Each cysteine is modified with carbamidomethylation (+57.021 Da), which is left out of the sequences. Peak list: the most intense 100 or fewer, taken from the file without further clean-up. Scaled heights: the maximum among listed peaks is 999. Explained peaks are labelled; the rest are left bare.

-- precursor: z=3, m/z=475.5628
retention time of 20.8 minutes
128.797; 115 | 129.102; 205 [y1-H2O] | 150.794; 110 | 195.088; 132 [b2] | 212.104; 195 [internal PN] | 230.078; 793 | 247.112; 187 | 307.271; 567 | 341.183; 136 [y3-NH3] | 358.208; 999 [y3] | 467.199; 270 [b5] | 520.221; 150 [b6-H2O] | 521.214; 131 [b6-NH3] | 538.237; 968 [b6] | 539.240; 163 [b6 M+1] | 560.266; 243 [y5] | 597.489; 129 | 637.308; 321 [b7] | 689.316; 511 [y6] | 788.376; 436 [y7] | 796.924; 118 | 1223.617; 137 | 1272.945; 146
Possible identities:
1. GHGSQAVVESDPNK - 99%
Modifications: none | Molecular formula: C58H93N19O23 | Mass error: -1.8 ppm | Intensity explained: 68% | Cleavages seen: 7 of 13 | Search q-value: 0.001

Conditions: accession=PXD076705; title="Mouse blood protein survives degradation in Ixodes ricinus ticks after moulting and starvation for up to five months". The sample under study is from Ixodes ricinus. Experimental condition: material: whole tick protein extract (pooled ticks). Enzyme: trypsin. Instrument used: Q Exactive HF. Fragmentation used: HCD.